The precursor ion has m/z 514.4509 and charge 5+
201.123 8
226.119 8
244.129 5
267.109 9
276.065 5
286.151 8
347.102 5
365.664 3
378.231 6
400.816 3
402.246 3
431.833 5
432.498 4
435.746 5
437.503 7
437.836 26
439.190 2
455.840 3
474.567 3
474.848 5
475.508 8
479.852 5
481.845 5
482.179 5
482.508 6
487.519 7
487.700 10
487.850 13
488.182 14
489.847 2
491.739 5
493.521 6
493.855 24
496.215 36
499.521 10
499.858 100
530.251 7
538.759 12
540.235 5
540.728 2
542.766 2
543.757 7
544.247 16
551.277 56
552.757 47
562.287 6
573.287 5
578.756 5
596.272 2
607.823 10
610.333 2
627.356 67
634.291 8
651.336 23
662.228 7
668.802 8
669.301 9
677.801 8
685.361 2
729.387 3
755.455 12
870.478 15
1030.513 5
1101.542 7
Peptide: HEKHESENLYSIAC(+57.02)DKPQQVR
Probability: 0.99
Calculated monoisotopic mass: 2567.2187 Da
Explained intensity: 55%
From protein: Collagen alpha-2(VI) chain (COL6A2, P12110)
Precursor neutral mass: 2567.218 Da
Explained peaks:
  201.123 internal-SI
  226.119 internal-PQ
  244.129 internal-DK
  267.109 b2+
  276.065 internal-C(+57.02)D
  347.102 internal-AC(+57.02)D
  365.664 b6-H2O++
  378.231 y6++
  402.246 y3+
  435.746 y7++
  439.190 b7++
  487.700 b8-NH3++
  496.215 b8++
  542.766 y9-NH3++
  543.757 b9-H2O++
  544.247 b9-NH3++
  551.277 y9++
  552.757 b9++
  607.823 y10++
  610.333 y5-NH3+
  627.356 y5+
  634.291 b10++
  651.336 y11++
  668.802 b11-H2O++
  669.301 b11-NH3++
  677.801 b11++
  755.455 y6+
  870.478 y7+
  1030.513 y8+
  1101.542 y9+

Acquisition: The analysed material came from Homo sapiens. Sample conditions: material: saphenous vein tissue; clinical group: varicose vein; extract: 4 M guanidine hydrochloride extract. The spectra were recorded with HCD fragmentation.